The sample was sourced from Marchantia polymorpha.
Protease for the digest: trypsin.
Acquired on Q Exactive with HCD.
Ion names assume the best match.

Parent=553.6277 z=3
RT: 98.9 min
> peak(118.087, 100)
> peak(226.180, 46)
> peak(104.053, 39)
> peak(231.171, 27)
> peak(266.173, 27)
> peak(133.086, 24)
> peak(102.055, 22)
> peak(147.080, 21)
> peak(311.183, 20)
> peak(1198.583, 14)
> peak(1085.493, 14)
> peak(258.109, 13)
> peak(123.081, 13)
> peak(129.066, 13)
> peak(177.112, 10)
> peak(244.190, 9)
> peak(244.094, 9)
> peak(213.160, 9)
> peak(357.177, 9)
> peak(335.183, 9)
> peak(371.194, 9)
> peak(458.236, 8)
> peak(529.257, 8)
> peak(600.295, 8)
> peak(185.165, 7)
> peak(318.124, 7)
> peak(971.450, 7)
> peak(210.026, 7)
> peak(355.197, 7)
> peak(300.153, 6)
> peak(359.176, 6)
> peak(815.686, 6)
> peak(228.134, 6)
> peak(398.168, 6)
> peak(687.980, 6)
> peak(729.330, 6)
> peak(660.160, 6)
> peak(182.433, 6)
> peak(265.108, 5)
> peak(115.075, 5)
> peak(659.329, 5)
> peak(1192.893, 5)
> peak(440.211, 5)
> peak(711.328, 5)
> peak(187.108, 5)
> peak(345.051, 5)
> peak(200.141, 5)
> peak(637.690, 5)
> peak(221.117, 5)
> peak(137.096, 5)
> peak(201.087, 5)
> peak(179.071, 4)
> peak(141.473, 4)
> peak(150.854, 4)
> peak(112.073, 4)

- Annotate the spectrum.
  118.087 (y1); 231.171 (y2); 129.066 (b2); 258.109 (b3); 371.194 (b4); 529.257 (b6); 600.295 (b7); 729.330 (b8); 971.450 (b10); 1085.493 (b11); 1198.583 (b12); 213.160 (y2-H2O); 440.211 (b5-H2O); 711.328 (b8-H2O); 201.087 (internal AE); 228.134 (internal NL); 300.153 (internal GEL); 357.177 (internal LEN); 102.055 (imm. E); 104.053 (imm. M)

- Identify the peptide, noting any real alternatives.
  AGELSAAELENLMVIV
Confidence: firm

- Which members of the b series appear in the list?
  b2, b3, b4, b6, b7, b8, b10, b11 and b12.

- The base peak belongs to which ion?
  Peak at m/z 118.087, assigned y1: the last residue (V), charge 1+.

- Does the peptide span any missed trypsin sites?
  No missed cleavages.